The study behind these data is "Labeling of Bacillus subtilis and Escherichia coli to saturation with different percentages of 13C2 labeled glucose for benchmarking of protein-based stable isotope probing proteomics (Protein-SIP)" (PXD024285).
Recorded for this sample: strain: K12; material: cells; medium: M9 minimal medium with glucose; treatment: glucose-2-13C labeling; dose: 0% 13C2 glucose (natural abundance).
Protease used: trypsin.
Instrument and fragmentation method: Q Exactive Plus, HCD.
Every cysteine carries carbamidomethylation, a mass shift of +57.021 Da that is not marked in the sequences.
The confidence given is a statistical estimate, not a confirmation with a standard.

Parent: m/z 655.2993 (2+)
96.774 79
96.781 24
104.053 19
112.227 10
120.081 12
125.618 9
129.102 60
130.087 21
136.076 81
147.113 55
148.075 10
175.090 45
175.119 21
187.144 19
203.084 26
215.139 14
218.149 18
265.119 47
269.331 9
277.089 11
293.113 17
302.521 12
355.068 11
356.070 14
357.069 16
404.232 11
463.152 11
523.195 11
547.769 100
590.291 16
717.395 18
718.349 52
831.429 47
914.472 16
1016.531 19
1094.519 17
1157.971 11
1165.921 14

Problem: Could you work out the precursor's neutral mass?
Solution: Computed: 1308.584 Da. Method: (m/z − 1.00728) × 2.

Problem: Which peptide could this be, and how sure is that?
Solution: {"MAEM(+15.99)IQADWAK": "99%"}

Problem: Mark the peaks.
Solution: 129.102 (y1-H2O), 147.113 (y1), 718.349 (y6), 831.429 (y7), 175.090 (a2), 203.084 (b2), 130.087 (y1-NH3), 104.053 (immonium M), 218.149 (y2), 590.291 (y5), 914.472 (y8-CH4SO), 404.232 (y3)